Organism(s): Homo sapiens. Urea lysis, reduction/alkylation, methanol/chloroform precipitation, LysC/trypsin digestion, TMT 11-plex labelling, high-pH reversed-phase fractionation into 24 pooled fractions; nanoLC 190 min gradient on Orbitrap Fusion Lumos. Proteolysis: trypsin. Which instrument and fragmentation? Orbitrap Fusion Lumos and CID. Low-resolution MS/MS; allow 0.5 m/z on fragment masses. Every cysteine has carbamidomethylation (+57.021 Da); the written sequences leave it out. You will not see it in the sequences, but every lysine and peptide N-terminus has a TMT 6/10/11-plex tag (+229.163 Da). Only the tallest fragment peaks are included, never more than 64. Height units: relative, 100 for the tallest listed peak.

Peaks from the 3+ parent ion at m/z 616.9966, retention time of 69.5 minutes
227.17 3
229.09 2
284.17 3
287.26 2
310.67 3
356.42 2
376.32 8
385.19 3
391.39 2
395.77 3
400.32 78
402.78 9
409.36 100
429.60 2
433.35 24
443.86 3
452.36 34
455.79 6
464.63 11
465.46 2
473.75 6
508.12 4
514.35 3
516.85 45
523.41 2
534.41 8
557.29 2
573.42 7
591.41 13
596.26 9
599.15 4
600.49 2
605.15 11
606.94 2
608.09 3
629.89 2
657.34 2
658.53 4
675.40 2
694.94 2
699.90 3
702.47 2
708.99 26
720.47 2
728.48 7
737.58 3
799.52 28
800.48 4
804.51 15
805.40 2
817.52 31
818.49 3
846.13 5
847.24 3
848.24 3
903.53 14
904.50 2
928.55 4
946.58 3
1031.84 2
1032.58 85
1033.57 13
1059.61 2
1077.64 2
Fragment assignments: 376.32 y1 +K, 433.35 y2 +G, 534.41 y3 +T, 591.41 y4 +G, 720.47 y5 +E, 817.52 y6 +P, 409.36 y6^2+, 946.58 y7 +E, 473.75 y7^2+, 523.41 y8^2+ +V, 675.40 b4, 804.51 b5 +E, 402.78 b5^2+, 903.53 b6 +V, 452.36 b6^2+, 1032.58 b7 +E, 516.85 b7^2+, 708.99 b11^2+, 737.58 b12^2+ +G, 573.42 y4-H2O, 799.52 y6-H2O, 400.32 y6-H2O^2+, 928.55 y7-H2O, 514.35 y8-H2O^2+, 699.90 b11-H2O^2+, 728.48 b12-H2O^2+, 805.40 b5 isotope, 818.49 y6 isotope, 904.50 b6 isotope, 1033.57 b7 isotope
Best match: SFPNEVEPEGTGK
ID confidence: 99%
Other candidates: none found
Chemical formula: C76[13C]8H131N17[15N]2O27
Theoretical neutral mass: 1847.9671 Da
Precursor mass error: +0.5 ppm
Intensity explained: 84%
Backbone bonds with an ion: 9 of 12
Observed mass: 1847.968 Da
Order taken from the database: S1-N4